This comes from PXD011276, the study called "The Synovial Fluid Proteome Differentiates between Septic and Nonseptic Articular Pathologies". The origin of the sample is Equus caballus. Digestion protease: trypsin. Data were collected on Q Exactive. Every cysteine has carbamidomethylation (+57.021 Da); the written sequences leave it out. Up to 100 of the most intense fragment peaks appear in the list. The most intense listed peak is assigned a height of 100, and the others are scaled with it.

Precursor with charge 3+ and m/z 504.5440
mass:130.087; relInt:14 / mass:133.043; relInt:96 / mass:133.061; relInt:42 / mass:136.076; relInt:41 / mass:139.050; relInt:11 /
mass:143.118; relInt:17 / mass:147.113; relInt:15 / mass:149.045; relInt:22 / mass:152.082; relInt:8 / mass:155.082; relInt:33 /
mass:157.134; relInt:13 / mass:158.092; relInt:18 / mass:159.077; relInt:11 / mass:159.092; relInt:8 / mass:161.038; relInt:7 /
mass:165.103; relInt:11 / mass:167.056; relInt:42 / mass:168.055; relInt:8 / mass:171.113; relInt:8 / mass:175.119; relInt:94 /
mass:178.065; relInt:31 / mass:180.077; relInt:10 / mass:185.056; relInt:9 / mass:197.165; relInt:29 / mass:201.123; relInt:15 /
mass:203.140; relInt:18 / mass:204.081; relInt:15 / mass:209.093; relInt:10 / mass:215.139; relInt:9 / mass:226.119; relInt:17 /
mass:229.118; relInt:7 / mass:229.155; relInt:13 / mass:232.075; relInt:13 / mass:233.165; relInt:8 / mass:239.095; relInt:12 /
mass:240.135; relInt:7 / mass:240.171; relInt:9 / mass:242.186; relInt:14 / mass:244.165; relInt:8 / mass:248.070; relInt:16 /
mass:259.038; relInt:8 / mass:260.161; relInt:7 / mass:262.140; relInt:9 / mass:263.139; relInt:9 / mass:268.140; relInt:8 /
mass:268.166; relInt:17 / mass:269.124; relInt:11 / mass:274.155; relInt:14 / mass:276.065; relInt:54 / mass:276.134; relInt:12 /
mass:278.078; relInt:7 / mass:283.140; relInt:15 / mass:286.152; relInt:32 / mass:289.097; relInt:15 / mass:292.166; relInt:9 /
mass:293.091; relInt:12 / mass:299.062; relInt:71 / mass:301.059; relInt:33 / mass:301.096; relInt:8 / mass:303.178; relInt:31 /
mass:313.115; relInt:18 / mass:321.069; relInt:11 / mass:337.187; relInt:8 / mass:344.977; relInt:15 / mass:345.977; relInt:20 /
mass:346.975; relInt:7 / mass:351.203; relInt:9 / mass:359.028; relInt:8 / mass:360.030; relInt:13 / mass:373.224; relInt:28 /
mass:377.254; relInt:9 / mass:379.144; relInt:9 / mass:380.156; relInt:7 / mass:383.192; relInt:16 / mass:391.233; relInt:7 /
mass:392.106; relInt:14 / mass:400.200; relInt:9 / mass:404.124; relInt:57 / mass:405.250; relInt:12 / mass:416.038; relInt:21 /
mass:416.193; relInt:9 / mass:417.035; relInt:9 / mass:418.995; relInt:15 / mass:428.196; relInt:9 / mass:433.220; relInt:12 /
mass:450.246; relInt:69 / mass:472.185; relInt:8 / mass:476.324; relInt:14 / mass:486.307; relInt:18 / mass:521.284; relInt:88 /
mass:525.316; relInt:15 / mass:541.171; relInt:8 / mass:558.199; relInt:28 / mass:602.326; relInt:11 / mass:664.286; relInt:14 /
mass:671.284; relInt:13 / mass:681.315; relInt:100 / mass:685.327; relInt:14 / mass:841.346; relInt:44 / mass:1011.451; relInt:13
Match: DCQPGLCCAFQR
Probability correct: 0.99
Other possibilities: none
Calculated monoisotopic mass: 1510.6115 Da
Mass error: -0.9 ppm
Cleavages seen: 10 of 11
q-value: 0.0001
Protein's organism: Equus caballus
Order not shown by the fragments: D1-C2
Interpreted peaks: 133.043: imm. C(cam); 158.092: y1-NH3; 175.119: y1; 248.070: a2; 268.166: internal PGL; 276.065: b2; 283.140: internal QPG; 286.152: y2-NH3; 303.178: y2; 379.144: internal CAF; 392.106: internal CCA; 404.124: b3; 428.196: internal PGLC; 433.220: y3-NH3; 450.246: y3; 521.284: y4; 541.171: b5-NH3; 558.199: b5; 664.286: y5-NH3; 671.284: b6; 681.315: y5; 841.346: y6; 1011.451: y8